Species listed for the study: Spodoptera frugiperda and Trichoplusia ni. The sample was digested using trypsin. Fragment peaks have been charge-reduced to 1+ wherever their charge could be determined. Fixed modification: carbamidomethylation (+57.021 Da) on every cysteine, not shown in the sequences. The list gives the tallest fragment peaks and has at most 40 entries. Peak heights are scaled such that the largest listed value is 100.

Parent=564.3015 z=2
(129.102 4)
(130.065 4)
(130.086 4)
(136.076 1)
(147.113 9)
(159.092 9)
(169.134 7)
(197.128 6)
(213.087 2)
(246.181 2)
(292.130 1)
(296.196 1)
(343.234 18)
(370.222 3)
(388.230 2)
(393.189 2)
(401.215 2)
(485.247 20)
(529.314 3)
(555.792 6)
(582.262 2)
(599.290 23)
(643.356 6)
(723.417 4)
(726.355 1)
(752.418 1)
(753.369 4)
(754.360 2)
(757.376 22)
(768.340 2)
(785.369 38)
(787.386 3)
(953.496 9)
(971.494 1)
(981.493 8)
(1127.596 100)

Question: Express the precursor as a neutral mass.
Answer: Evaluating 2 × (m/z − 1.00728) gives 1126.588 Da.

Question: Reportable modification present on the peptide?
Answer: Yes (deamidation on N5).

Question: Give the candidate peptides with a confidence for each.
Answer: {"RAAAN[Deamidated]NWPVK": "confident"}

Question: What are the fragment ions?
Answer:
y(1)-18 129.102
y(1)-17 130.086
y(1) 147.113
W immonium 159.092
int(PV-28) 169.134
int(PV) 197.128
y(2) 246.181
y(3) 343.234
b(4) 370.222
b(7)^2 393.189
b(5) 485.247
y(4) 529.314
precursor-17^2 555.792
b(6)-17 582.262
b(6) 599.290
y(5) 643.356
a(7) 757.376
b(7)-17 768.340
b(7) 785.369
a(9) 953.496
y(9) 971.494
b(9) 981.493
precursor 1127.596

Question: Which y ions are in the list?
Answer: y1, y2, y3, y4, y5 and y9.

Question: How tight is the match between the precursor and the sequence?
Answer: From the calculated m/z, 564.3014, an error of +0.1 ppm follows.

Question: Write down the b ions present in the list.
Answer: b4, b5, b6, b7 and b9.